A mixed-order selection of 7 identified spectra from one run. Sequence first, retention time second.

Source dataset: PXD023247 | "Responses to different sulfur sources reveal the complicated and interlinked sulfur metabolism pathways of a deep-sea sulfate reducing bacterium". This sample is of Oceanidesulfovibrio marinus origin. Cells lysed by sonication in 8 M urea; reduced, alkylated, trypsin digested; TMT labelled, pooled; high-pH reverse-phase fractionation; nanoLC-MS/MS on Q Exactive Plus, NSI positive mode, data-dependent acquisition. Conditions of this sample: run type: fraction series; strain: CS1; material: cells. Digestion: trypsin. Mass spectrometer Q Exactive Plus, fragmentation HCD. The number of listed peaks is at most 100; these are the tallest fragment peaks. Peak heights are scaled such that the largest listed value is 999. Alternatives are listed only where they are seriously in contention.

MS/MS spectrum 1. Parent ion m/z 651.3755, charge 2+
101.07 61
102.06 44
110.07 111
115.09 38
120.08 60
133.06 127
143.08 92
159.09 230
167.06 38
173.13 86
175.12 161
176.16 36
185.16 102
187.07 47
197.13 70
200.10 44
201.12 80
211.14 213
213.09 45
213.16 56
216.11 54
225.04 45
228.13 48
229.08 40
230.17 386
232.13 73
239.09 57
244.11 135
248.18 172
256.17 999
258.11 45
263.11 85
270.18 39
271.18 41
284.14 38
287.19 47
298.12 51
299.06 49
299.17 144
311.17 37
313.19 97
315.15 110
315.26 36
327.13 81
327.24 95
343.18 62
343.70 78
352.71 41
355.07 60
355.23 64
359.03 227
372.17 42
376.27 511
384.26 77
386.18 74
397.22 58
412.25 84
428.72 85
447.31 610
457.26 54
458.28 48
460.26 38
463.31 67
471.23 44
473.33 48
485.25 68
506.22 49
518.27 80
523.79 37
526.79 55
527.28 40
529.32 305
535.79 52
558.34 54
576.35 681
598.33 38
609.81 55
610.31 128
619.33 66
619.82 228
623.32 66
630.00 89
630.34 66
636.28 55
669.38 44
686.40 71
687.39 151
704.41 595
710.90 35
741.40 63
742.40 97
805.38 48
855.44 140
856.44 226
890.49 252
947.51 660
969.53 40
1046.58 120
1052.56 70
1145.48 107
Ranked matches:
1. AAIVGWQEAK(+229.16) - 99%
Peak identities: 101.07 immonium Q, 102.06 immonium E, 115.09 a2+, 143.08 b2+, 159.09 immonium W, 185.16 internal IV-CO, 213.16 internal IV, 216.11 internal GW-CO, 230.17 intact tag, 244.11 internal GW, 256.17 b3+, 258.11 internal QE, 270.18 internal IVG, 315.15 internal WQ, 327.24 a4+, 343.18 internal VGW, 355.23 b4+, 372.17 internal GWQ, 376.27 y1+, 384.26 a5+, 412.25 b5+, 447.31 y2+, 471.23 internal VGWQ, 523.79 y7++, 558.34 y3-H2O+, 576.35 y3+, 598.33 b6+, 686.40 y4-H2O+, 687.39 y4-NH3+, 704.41 y4+, 855.44 b8+, 890.49 y5+, 947.51 y6+, 1046.58 y7+
RT: 29.7 min

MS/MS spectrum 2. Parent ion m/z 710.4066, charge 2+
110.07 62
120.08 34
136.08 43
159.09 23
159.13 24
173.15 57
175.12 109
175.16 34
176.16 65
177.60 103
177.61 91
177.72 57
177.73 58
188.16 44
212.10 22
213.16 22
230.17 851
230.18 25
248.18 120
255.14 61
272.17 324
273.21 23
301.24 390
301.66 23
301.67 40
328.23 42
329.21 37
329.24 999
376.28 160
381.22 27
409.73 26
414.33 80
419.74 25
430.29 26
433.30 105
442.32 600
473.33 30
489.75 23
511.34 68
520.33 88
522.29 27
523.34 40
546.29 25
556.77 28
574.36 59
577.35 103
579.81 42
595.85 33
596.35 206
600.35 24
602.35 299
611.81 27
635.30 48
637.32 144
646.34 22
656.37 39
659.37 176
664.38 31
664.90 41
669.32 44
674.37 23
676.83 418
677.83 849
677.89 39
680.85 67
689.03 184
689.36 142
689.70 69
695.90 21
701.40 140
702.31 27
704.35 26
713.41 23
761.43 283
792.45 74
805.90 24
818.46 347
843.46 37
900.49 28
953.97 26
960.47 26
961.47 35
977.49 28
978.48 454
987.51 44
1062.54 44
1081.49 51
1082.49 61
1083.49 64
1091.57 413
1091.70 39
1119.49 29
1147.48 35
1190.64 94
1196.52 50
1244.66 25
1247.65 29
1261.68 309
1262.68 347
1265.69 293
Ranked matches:
1. (+229.16)-VIC(+57.02)GPSGSGK(+229.16) - 99%
Peak identities: 230.17 intact tag, 301.24 a1+, 329.24 b1+, 376.28 y1+, 381.22 y6++, 409.73 y7++, 414.33 a2+, 433.30 y2+, 442.32 b2+, 489.75 y8++, 520.33 y3+, 546.29 y9++, 574.36 a3+, 577.35 y4+, 602.35 b3+, 659.37 b4+, 664.38 y5+, 701.40 precursor-H2O++, 761.43 y6+, 818.46 y7+, 843.46 b6+, 900.49 b7+, 960.47 y8-H2O+, 961.47 y8-NH3+, 978.48 y8+, 987.51 b8+, 1091.57 y9+
RT: 23.1 min

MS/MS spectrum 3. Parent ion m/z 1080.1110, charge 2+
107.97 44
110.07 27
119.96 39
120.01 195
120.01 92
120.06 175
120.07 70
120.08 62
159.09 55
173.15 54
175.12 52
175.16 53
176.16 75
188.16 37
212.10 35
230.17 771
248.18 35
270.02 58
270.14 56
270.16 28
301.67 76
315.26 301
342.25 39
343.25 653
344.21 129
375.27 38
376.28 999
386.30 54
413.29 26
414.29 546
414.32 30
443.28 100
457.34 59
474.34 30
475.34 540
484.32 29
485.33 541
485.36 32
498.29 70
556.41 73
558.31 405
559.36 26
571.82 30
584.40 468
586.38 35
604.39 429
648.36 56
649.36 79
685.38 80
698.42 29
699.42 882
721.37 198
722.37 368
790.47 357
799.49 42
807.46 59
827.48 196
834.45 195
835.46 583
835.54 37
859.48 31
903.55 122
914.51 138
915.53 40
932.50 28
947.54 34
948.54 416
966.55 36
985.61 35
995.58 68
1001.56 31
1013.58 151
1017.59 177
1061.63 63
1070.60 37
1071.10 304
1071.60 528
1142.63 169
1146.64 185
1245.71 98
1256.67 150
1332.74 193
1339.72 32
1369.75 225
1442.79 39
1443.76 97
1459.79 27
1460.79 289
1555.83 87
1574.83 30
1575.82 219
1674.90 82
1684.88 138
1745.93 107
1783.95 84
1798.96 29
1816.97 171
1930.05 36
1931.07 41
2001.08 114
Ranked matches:
1. (+229.16)-IAAVDQSVENLWEVK(+229.16) - 99%
Peak identities: 159.09 immonium W, 230.17 intact tag, 315.26 a1+, 343.25 b1+, 376.28 y1+, 386.30 a2+, 414.29 b2+, 457.34 a3+, 475.34 y2+, 485.33 b3+, 556.41 a4+, 584.40 b4+, 586.38 y3-H2O+, 604.39 y3+, 699.42 b5+, 790.47 y4+, 799.49 a6+, 827.48 b6+, 903.55 y5+, 914.51 b7+, 995.58 b8-H2O+, 1013.58 b8+, 1017.59 y6+, 1071.10 precursor-H2O++, 1071.60 precursor-NH3++, 1142.63 b9+, 1146.64 y7+, 1245.71 y8+, 1256.67 b10+, 1332.74 y9+, 1369.75 b11+, 1442.79 y10-H2O+, 1443.76 y10-NH3+, 1460.79 y10+, 1555.83 b12+, 1575.82 y11+, 1674.90 y12+, 1684.88 b13+, 1745.93 y13+, 1783.95 b14+, 1798.96 y14-H2O+, 1816.97 y14+
RT: 54.0 min

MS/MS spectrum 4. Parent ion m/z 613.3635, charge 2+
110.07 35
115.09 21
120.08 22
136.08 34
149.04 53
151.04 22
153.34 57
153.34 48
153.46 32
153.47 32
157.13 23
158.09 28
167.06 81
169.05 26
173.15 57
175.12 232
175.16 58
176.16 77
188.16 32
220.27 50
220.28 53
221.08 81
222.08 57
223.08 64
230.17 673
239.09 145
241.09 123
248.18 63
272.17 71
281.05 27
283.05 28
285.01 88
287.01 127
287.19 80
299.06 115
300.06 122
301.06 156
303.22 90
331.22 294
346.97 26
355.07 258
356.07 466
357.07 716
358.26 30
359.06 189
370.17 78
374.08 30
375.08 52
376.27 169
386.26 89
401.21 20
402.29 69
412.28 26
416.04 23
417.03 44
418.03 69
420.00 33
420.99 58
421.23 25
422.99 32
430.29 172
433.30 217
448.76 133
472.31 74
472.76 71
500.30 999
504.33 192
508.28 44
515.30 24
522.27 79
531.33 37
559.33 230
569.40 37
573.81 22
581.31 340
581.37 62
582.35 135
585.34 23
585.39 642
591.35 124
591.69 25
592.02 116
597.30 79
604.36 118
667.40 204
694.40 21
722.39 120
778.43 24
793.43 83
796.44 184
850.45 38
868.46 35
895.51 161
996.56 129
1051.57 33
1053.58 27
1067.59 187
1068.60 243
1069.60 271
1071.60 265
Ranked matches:
1. (+229.16)-TVEYAGK(+229.16) - 99%
Peak identities: 136.08 immonium Y, 230.17 intact tag, 303.22 a1+, 331.22 b1+, 358.26 y1-H2O+, 376.27 y1+, 402.29 a2+, 412.28 b2-H2O+, 430.29 b2+, 433.30 y2+, 504.33 y3+, 531.33 a3+, 559.33 b3+, 604.36 precursor-H2O++, 667.40 y4+, 694.40 a4+, 722.39 b4+, 778.43 y5-H2O+, 793.43 b5+, 796.44 y5+, 850.45 b6+, 895.51 y6+
RT: 20.5 min

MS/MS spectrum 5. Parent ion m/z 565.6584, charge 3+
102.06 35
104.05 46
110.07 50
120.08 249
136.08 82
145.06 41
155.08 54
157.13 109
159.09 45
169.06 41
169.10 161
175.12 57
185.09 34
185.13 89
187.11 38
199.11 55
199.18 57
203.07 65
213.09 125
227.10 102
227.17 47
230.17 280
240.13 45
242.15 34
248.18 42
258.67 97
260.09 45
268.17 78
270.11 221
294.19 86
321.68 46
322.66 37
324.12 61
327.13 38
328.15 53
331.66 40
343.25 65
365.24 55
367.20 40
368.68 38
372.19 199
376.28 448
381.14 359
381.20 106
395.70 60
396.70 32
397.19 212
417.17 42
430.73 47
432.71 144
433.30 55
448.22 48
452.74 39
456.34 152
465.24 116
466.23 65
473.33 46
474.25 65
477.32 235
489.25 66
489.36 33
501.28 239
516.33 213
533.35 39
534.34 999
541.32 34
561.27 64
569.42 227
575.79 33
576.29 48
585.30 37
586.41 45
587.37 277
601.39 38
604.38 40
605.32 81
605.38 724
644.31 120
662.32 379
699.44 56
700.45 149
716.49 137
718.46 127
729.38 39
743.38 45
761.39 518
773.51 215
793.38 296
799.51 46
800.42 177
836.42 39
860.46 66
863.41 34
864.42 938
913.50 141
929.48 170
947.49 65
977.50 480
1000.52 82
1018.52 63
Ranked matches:
1. (+229.16)-M(+15.99)LDMGALLAGTK(+229.16) - 95%
Peak identities: 104.05 immonium M, 230.17 intact tag, 242.15 internal GAL, 258.67 y3-H2O++, 294.19 y4-H2O++, 376.28 y1+, 477.32 y2+, 516.33 y3-H2O+, 534.34 y3+, 541.32 b3-CH4SO+, 587.37 y4-H2O+, 605.32 b3+, 605.38 y4+, 718.46 y5+, 729.38 b5-CH4SO+, 793.38 b5+, 800.42 b6-CH4SO+, 836.42 a6+, 864.42 b6+, 913.50 b7-CH4SO+, 977.50 b7+
RT: 49.4 min

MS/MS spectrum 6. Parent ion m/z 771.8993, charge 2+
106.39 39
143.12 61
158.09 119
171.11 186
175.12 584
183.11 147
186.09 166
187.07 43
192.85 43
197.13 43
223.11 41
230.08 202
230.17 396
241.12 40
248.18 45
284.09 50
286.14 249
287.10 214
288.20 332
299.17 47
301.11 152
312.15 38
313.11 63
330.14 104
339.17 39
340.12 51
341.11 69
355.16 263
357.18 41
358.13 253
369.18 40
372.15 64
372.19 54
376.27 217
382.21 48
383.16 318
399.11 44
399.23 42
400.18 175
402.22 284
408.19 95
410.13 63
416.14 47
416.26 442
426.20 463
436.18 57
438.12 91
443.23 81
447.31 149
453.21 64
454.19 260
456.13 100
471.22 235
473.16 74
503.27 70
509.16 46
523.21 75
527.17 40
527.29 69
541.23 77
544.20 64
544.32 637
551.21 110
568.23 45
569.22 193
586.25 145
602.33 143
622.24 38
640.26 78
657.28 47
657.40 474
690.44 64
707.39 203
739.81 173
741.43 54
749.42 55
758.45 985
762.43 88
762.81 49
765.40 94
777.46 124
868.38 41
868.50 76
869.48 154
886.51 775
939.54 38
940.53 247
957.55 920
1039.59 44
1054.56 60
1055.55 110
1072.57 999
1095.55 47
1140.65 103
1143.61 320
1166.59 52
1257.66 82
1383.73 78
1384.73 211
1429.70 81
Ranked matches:
1. LGDNADAQTLQQLR - 99%
Peak identities: 143.12 a2+, 158.09 y1-NH3+, 171.11 b2+, 175.12 y1+, 186.09 internal NA, 187.07 internal AD, 230.08 internal DN, 286.14 b3+, 287.10 internal GDN, 288.20 y2+, 301.11 internal DNA, 358.13 internal GDNA, 372.15 internal NADA, 372.19 a4+, 383.16 b4-NH3+, 399.23 y3-NH3+, 400.18 b4+, 416.14 internal DNAD, 416.26 y3+, 443.23 a5+, 453.21 b5-H2O+, 454.19 b5-NH3+, 471.22 b5+, 527.29 y4-NH3+, 544.32 y4+, 568.23 b6-H2O+, 569.22 b6-NH3+, 586.25 b6+, 640.26 b7-NH3+, 657.28 b7+, 657.40 y5+, 741.43 y6-NH3+, 758.45 y6+, 868.38 b9-H2O+, 868.50 y7-H2O+, 869.48 y7-NH3+, 886.51 y7+, 939.54 y8-H2O+, 940.53 y8-NH3+, 957.55 y8+, 1054.56 y9-H2O+, 1055.55 y9-NH3+, 1072.57 y9+, 1143.61 y10+, 1257.66 y11+, 1429.70 y13+
RT: 23.1 min

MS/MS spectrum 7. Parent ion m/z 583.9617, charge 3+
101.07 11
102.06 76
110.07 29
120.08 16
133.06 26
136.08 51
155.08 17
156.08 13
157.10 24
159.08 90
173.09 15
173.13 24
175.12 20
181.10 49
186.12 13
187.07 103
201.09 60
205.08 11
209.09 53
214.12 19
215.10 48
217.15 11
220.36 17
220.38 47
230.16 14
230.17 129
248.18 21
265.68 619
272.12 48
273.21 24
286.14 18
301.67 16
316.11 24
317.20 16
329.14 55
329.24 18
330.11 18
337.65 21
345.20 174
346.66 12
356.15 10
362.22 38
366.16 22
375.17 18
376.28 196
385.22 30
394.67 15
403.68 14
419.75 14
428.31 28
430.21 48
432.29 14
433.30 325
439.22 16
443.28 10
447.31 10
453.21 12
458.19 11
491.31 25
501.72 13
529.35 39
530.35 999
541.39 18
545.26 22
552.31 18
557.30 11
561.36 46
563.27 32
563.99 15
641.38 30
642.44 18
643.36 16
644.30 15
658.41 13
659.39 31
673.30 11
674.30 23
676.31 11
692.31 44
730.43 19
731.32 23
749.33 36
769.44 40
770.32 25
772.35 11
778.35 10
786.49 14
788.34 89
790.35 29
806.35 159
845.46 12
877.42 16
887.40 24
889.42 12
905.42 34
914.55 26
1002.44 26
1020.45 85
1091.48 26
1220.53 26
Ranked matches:
1. (+229.16)-DW(+31.99)EGGVDAEPGK(+229.16) - 90%
Peak identities: 102.06 immonium E, 155.08 internal PG, 157.10 internal GV, 159.08 internal EG-CO, 173.09 internal AE-CO, 187.07 internal EG, 201.09 internal AE, 214.12 internal GGV, 215.10 internal VD, 217.15 y2++, 230.17 intact tag, 265.68 y3++, 272.12 internal GVD, 286.14 internal VDA, 316.11 internal DAE, 317.20 a1+, 329.14 internal GGVD, 345.20 b1+, 376.28 y1+, 433.30 y2+, 530.35 y3+, 545.26 b2-H2O+, 563.27 b2+, 641.38 y4-H2O+, 659.39 y4+, 674.30 b3-H2O+, 692.31 b3+, 730.43 y5+, 731.32 b4-H2O+, 749.33 b4+, 778.35 a5+, 788.34 b5-H2O+, 806.35 b5+, 845.46 y6+, 877.42 a6+, 887.40 b6-H2O+, 905.42 b6+, 1002.44 b7-H2O+, 1020.45 b7+, 1091.48 b8+, 1220.53 b9+
RT: 29.0 min